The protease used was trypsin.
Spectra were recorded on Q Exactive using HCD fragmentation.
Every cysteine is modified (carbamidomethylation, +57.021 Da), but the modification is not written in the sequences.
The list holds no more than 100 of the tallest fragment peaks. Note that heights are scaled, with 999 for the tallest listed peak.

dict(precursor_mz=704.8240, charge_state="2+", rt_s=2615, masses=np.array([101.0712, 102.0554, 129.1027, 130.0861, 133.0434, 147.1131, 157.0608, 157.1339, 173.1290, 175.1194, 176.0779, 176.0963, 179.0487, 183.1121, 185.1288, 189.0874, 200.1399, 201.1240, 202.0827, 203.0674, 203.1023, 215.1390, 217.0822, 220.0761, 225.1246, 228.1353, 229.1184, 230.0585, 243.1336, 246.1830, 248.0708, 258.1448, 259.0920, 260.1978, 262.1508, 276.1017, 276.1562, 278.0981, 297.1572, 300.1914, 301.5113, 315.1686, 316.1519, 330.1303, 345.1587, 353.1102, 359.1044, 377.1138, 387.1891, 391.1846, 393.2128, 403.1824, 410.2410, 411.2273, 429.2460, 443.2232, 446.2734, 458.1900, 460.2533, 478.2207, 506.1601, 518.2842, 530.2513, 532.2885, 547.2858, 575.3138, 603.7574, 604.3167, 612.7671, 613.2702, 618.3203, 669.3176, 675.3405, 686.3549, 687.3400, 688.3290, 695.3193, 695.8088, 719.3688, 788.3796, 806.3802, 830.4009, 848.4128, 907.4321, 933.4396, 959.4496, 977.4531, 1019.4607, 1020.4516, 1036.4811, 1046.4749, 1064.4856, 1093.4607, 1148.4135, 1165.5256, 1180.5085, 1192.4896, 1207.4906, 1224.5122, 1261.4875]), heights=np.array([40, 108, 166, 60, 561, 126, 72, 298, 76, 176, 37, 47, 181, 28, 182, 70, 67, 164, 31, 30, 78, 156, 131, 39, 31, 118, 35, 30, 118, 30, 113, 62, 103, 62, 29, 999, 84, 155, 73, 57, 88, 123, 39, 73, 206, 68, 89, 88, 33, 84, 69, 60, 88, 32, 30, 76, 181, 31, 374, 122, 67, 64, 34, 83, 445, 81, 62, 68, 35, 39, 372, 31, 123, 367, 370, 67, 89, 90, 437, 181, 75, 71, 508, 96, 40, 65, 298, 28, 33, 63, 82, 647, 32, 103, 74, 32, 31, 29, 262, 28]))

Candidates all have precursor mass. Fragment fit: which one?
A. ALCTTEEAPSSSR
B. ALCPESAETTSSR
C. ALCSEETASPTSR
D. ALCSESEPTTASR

Which one? C, ALCSEETASPTSR.

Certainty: 99%
Assigned peaks: {"1064.4856": "y(10)+", "133.0434": "imm C(cam)", "848.4128": "y(8)+", "547.2858": "y(5)+", "719.3688": "y(7)+", "460.2533": "y(4)+", "618.3203": "y(6)+", "977.4531": "y(9)+", "157.1339": "a(2)+", "1224.5122": "y(11)+", "345.1587": "b(3)+", "185.1288": "b(2)+", "175.1194": "y(1)+", "102.0554": "imm E", "359.1044": "int. CSE-H2O", "377.1138": "int. CSE", "1046.4749": "y(10)-H2O+", "443.2232": "y(4)-NH3+", "830.4009": "y(8)-H2O+", "959.4496": "y(9)-H2O+", "603.7574": "y(11)-H2O++", "613.2702": "y(11)++ isotope", "612.7671": "y(11)++", "530.2513": "y(5)-NH3+", "1207.4906": "y(11)-NH3+", "262.1508": "y(2)+"}